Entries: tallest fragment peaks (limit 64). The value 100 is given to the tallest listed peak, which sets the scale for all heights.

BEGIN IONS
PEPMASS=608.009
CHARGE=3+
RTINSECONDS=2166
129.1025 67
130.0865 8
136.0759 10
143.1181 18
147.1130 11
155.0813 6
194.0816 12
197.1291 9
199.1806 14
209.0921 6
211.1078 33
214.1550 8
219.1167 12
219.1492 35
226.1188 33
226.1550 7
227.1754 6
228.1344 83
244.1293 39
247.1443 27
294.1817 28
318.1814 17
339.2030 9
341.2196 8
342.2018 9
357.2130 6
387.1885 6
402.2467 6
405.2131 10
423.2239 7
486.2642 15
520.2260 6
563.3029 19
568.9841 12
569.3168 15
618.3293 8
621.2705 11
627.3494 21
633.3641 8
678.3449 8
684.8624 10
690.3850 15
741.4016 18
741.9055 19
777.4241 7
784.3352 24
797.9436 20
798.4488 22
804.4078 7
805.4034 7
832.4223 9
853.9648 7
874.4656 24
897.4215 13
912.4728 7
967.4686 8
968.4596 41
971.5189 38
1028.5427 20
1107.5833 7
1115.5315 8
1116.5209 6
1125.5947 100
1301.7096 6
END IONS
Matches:
1. VQILDKPGPPSGPIEFK | secure
PTMs: none
Chemical formula: C85H136N20O24
Calculated mass: 1821.0036 Da
Matched intensity: 63%
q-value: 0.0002
Residues whose order the peaks leave open: V1-Q2, P13-I14
Matched peaks:
y1 147.11
y2 294.18
y3 423.22
y5 633.36
y6 690.39
y7 777.42
y8 874.47
y9 971.52
y9 2+ 486.26
y10 1028.54
y11 1125.59
y11 2+ 563.30
y12 2+ 627.35
y13 2+ 684.86
y14 2+ 741.40
y15 2+ 797.94
b2 228.13
b3 341.22
y1-H2O 129.10
y1-NH3 130.09
y3-H2O 405.21
y11-H2O 1107.58
b2-NH3 211.11
internal PG 155.08
internal IL-CO 199.18
internal KP 226.16
internal IL 227.18
internal DK 244.13
internal ILD 342.20
internal LDK 357.21
y14 2+ isotope 741.91
y15 2+ isotope 798.45

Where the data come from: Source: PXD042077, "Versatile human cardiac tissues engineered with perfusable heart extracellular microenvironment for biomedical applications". The material is from Sus scrofa domesticus. The sample: material: decellularized heart extracellular matrix hydrogel. The protein sample was treated with trypsin for digestion. Data were collected with HCD fragmentation on Q Exactive HF.